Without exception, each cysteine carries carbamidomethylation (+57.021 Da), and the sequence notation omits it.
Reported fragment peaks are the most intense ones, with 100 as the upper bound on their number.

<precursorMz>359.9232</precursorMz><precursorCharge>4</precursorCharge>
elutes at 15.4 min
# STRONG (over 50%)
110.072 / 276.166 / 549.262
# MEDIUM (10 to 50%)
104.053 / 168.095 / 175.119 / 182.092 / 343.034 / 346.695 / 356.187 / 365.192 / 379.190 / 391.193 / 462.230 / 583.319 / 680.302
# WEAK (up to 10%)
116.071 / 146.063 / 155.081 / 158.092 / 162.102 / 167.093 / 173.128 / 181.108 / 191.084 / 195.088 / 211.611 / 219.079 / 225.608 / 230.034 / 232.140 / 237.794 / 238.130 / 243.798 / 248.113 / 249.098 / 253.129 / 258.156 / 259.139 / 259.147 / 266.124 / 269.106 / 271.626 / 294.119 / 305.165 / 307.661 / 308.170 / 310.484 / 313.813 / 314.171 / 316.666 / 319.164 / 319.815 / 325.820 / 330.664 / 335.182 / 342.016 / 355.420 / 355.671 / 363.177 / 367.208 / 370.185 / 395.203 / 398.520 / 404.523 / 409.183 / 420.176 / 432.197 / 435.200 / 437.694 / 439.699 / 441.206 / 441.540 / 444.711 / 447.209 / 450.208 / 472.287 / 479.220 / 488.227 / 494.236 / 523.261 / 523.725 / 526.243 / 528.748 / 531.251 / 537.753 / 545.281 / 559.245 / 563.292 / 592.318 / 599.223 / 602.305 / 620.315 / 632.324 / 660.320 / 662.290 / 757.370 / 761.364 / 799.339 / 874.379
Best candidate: PGAHSLGHMSADTR (99%)
PTMs: none
Elemental formula: C58H93N21O20S
Calculated monoisotopic mass: 1435.6626 Da
Precursor error: +0.7 ppm
Intensity explained: 68%
Backbone bonds with an ion: 13 of 13
From protein: Transcription factor 20 (TCF20, Q9UGU0)
Organism: Homo sapiens
Neutral mass: 1435.664 Da
Order not fixed by the main ion series: none
Peak identities:
| m/z | ion |
|---|---|
| 175.119 | y1 |
| 276.166 | y2 |
| 391.193 | y3 |
| 462.230 | y4 |
| 549.262 | y5 |
| 680.302 | y6 |
| 409.183 | y7(2+) |
| 874.379 | y8 |
| 437.694 | y8(2+) |
| 494.236 | y9(2+) |
| 537.753 | y10(2+) |
| 404.523 | y11(3+) |
| 447.209 | y13(3+) |
| 155.081 | b2 |
| 363.177 | b4 |
| 182.092 | b4(2+) |
| 450.208 | b5 |
| 225.608 | b5(2+) |
| 563.292 | b6 |
| 620.315 | b7 |
| 757.370 | b8 |
| 379.190 | b8(2+) |
| 253.129 | b8(3+) |
| 444.711 | b9(2+) |
| 488.227 | b10(2+) |
| 325.820 | b10(3+) |
| 158.092 | y1-NH3 |
| 258.156 | y2-H2O |
| 259.139 | y2-NH3 |
| 531.251 | y5-H2O |
| 662.290 | y6-H2O |
| 528.748 | y10-H2O(2+) |
| 432.197 | b5-H2O |
| 545.281 | b6-H2O |
| 602.305 | b7-H2O |
| 370.185 | b8-H2O(2+) |
| 479.220 | b10-H2O(2+) |
| 335.182 | a4 |
| 592.318 | a7 |
| 355.420 | precursor-H2O(4+) |
| 167.093 | internal GH-CO |
| 191.084 | internal MS-CO |
| 195.088 | internal GH |
| 219.079 | internal MS |
| 266.124 | internal GAH |
| 269.106 | internal HM |
| 308.170 | internal LGH |
| 395.203 | internal HSLG |
| 104.053 | Imm-M |
| 110.072 | Imm-H |
| 355.671 | precursor-H2O(4+) M+1 |

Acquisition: Biological source: Homo sapiens. Conditions of this sample: strain: U2OS; material: cells; extract: SUMO-modified peptides enriched; method: Q Exactive HF, fractionated; fraction: fraction 4. The spectra were recorded with HCD fragmentation.